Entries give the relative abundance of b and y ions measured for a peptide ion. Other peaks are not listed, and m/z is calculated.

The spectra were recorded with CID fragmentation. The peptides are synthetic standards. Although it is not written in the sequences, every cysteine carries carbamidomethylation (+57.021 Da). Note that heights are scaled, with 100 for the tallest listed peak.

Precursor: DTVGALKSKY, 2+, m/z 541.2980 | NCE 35
182.081	11	y1
217.082	17	b2
310.176	7	y2
316.150	4	b3
343.198	11	b7++
355.216	4	y6++
373.172	8	b4
383.727	17	y7++
397.208	17	y3
433.261	85	y8++
444.209	14	b5
450.761	12	b9++
483.785	44	y9++
525.303	23	y4
557.293	14	b6
638.387	36	y5
685.388	9	b7
709.424	17	y6
766.446	100	y7
772.420	12	b8
865.514	20	y8
900.515	27	b9

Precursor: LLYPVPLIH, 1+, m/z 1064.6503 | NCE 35
382.245	1	y3
390.239	1	b3
479.298	100	y4
487.292	4	b4
578.366	2	y5
586.360	7	b5
675.419	69	y6
683.413	11	b6
796.497	20	b7
838.482	36	y7
909.581	56	b8
951.566	2	y8

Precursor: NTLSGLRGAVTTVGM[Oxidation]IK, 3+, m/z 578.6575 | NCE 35
204.120	1	y3++
216.098	13	b2
232.631	1	y4++
260.197	1	y2
282.165	1	y5++
329.182	10	b3
332.689	4	y6++
371.714	4	b7++
383.212	12	y7++
400.225	3	b8++
407.232	5	y3
416.214	6	b4
432.747	3	y8++
435.743	10	b9++
464.254	40	y4
473.235	5	b5
485.277	31	b10++
496.776	3	y10++
535.801	20	b11++
563.322	28	y5
586.320	7	b6
586.325	7	b12++
631.368	5	y12++
635.859	20	b13++
659.879	24	y13++
664.370	20	y6
664.370	20	b14++
703.395	90	y14++
737.888	7	b15++
742.421	2	b7
759.937	100	y15++
765.417	29	y7
794.430	5	b16++
799.442	2	b8
810.461	2	y16++
864.486	7	y8
870.479	6	b9
935.523	1	y9
969.548	8	b10
992.544	1	y10
1070.595	2	b11
1171.643	1	b12

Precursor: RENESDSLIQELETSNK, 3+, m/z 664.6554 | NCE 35
225.121	1	y4++
261.156	10	y2
265.122	1	b4++
286.151	1	b2
289.643	1	y5++
308.638	1	b5++
346.185	1	y6++
348.188	22	y3
366.151	1	b6++
400.194	3	b3
409.667	3	b7++
410.706	2	y7++
449.235	43	y4
466.209	33	b8++
474.735	18	y8++
522.751	76	b9++
529.237	3	b4
531.277	17	y9++
578.278	41	y5
586.781	26	b10++
587.819	5	y10++
616.269	6	b5
631.335	2	y11++
651.302	70	b11++
688.849	3	y12++
691.362	29	y6
707.844	56	b12++
731.295	5	b6
732.365	1	y13++
772.365	100	b13++
818.328	9	b7
820.405	30	y7
822.889	59	b14++
866.405	33	b15++
923.427	24	b16++
931.412	65	b8
948.463	44	y8
1044.496	23	b9
1061.547	9	y9
1172.554	3	b10
1174.631	1	y10
1301.597	1	b11
1376.690	1	y12
1414.681	1	b12
1543.724	1	b13

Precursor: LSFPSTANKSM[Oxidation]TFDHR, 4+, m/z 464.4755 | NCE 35
143.073	1	y3+++
156.593	1	y2++
175.119	1	y1
192.096	1	y4+++
201.123	6	b2
214.106	1	y3++
274.790	1	y6+++
312.178	6	y2
338.164	1	y5++
346.499	1	y8+++
348.192	1	b3
384.514	1	y9+++
408.193	1	y10+++
411.682	2	y6++
427.205	3	y3
441.875	3	y11+++
445.245	11	b4
455.198	13	y7++
470.886	1	y12+++
503.237	62	y13+++
517.269	1	b10++
519.245	1	y8++
532.277	2	b5
552.260	100	y14+++
560.928	1	b15+++
574.273	3	y4
576.267	4	y9++
581.270	31	y15+++
590.787	10	b11++
611.785	4	y10++
633.324	1	b6
641.311	1	b12++
662.309	2	y11++
675.321	1	y5
704.361	1	b7
705.825	4	y12++
714.845	1	b13++
754.352	8	y13++
772.359	1	b14++
818.404	1	b8
822.356	1	y6
827.886	1	y14++
871.402	1	y15++
909.388	1	y7
1033.531	1	b10

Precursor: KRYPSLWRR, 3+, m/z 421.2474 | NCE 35
143.105	1	b2++
166.114	1	y2++
175.119	57	y1
259.153	14	y3++
273.163	3	b4++
285.203	14	b2
315.695	11	y4++
316.679	6	b5++
331.220	6	y2
359.211	26	y5++
373.221	12	b6++
407.738	26	y6++
448.267	3	b3
466.261	5	b7++
489.269	71	y7++
517.299	20	y3
544.312	100	b8++
545.319	19	b4
567.320	5	y8++
630.383	6	y4
632.352	2	b5
717.415	2	y5
745.436	6	b6
814.468	1	y6
931.515	2	b7
977.532	1	y7

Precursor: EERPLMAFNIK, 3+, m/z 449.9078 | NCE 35
147.113	3	y1
208.100	1	b3++
256.627	1	b4++
259.092	1	b2
260.197	5	y2
261.158	4	y4++
296.676	29	y5++
313.169	1	b5++
362.197	28	y6++
374.240	7	y3
378.689	3	b6++
414.208	3	b7++
415.194	3	b3
467.265	1	y8++
487.742	1	b8++
512.246	1	b4
521.308	46	y4
545.315	2	y9++
592.345	100	y5
609.837	3	y10++
625.330	2	b5
723.386	20	y6
756.371	1	b6
827.408	1	b7
836.470	1	y7
933.523	1	y8
1089.624	1	y9

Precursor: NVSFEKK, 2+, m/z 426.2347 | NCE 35
147.113	3	y1
214.119	18	b2
275.208	18	y2
276.163	2	y4++
301.151	2	b3
319.679	1	y5++
353.182	1	b6++
369.213	9	y6++
448.219	1	b4
551.319	8	y4
577.262	12	b5
638.351	100	y5
705.357	1	b6
737.419	2	y6